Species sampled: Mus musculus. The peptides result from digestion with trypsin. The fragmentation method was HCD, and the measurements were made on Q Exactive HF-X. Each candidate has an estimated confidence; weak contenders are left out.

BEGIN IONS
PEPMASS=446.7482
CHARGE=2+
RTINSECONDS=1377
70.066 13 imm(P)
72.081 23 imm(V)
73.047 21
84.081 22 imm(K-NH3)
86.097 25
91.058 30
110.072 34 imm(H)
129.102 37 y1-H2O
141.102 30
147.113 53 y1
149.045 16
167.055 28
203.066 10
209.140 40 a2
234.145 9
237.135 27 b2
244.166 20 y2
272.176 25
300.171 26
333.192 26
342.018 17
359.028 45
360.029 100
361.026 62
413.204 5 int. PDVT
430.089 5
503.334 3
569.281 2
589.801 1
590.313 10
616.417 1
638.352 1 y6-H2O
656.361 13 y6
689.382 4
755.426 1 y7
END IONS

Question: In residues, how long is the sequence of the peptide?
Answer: A total of 8 residues.

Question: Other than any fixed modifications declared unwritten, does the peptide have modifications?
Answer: None.

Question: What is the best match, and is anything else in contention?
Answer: HVPDVTPK
Estimated confidence: fairly confident, 95%

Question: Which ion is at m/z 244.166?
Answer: The ion y2 gives the peak at m/z 244.166; it corresponds to the last 2 residues (PK), charge 1+.

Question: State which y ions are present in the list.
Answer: y1, y2, y6 and y7.